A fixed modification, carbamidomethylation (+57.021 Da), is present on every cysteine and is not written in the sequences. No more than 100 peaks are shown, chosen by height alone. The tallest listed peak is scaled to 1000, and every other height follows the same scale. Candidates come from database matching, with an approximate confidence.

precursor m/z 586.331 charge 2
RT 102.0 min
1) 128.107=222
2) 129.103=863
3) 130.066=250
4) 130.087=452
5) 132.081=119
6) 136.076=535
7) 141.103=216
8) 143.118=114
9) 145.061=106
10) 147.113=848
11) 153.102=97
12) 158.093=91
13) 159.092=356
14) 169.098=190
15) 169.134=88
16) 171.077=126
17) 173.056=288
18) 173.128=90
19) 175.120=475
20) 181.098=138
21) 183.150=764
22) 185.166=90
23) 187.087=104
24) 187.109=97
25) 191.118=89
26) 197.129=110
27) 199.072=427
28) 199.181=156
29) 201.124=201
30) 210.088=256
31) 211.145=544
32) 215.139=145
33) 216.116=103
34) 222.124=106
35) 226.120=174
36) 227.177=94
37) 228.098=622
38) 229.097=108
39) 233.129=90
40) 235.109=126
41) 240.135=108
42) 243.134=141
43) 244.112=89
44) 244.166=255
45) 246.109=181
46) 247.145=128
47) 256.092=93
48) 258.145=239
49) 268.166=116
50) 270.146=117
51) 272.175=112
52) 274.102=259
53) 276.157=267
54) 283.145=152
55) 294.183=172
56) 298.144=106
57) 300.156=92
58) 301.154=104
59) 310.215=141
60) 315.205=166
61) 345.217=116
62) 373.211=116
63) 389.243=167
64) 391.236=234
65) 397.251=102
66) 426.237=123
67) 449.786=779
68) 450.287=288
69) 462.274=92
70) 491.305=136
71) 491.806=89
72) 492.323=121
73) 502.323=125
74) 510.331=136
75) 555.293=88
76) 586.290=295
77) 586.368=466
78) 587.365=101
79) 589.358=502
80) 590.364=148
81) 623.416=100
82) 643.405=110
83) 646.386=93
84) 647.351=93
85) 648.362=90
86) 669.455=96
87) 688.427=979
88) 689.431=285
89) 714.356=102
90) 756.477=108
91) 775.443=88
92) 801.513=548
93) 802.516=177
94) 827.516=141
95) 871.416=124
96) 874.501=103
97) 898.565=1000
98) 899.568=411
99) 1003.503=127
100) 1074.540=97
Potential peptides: {"DGTPLVSLLEK": "99%"}
Mods: none; Share of listed intensity explained: 43%; Bond coverage: 9 of 10; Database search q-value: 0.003; Neutral mass: 1170.647 Da; Termini: one end was not made by the enzyme; Order taken from the database: D1-G2
Ions assigned: 129.103 is y1-18; 130.087 is y1-17; 145.061 is a2; 147.113 is y1; 173.056 is b2; 246.109 is a3; 256.092 is b3-18; 258.145 is y2-18; 274.102 is b3; 276.157 is y2; 310.215 is internal PLV; 389.243 is y3; 449.786 is y8^2+; 450.287 is y8^2+ M+1; 491.305 is y9-18^2+; 491.806 is y9-18^2+ M+1; 502.323 is y4; 510.331 is internal PLVSL; 589.358 is y5; 590.364 is y5 M+1; 623.416 is internal PLVSLL; 688.427 is y6; 689.431 is y6 M+1; 801.513 is y7; 802.516 is y7 M+1; 898.565 is y8; 899.568 is y8 M+1

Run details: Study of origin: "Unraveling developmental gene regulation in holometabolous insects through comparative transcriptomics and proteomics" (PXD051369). Sample source (organism): Bombyx mori. Sample details: material: whole animal; time: pupa, day 3 post-pupation; stage: pupa. The protease used was trypsin. The instrument was Orbitrap Exploris 480, and the fragmentation method was HCD.